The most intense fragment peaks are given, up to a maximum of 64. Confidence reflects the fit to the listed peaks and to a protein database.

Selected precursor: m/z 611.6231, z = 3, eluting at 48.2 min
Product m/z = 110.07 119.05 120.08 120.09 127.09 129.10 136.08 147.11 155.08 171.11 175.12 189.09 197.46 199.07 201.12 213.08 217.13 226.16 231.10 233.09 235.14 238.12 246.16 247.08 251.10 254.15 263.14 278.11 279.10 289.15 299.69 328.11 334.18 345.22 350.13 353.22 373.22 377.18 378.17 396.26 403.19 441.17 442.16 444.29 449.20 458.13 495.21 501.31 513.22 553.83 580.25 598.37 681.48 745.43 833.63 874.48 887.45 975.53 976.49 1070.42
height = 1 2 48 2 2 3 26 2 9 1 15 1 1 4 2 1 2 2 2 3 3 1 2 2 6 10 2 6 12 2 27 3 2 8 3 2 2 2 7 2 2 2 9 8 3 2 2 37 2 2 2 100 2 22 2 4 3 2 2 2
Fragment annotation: 175.12 is y1 | 246.16 is y2 | 345.22 is y3 | 444.29 is y4 | 501.31 is y5 | 598.37 is y6 | 299.69 is y6(2+) | 745.43 is y7 | 373.22 is y7(2+) | 874.48 is y8 | 975.53 is y9 | 279.10 is b2 | 442.16 is b3 | 1070.42 is b9-H2O | 251.10 is a2 | 127.09 is int(PG-CO) | 155.08 is int(PG) | 171.11 is int(VA) | 231.10 is int(TE) | 235.14 is int(YV-CO) | 247.08 is int(MD) | 254.15 is int(PGV) | 263.14 is int(YV) | 334.18 is int(YVA) | 353.22 is int(PGVV) | 378.17 is int(N[Deamidated]YV) | 449.20 is int(N[Deamidated]YVA) | 120.08 is imm F | 136.08 is imm Y
Shortlist:
  YN[Deamidated]YVAMDTEFPGVVAR	0.99
Theoretical neutral mass: 1831.8451 Da | Cleavages seen: 11 of 15 | Protein match: CCR4-NOT transcription complex subunit 7 (CNOT7, Q9UIV1) | Measured neutral mass: 1831.847 Da | Order not fixed by the main ion series: Y1-N2, V4-D7

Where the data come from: Source species: Homo sapiens. Digestion enzyme: trypsin. The experiment used HCD for fragmentation.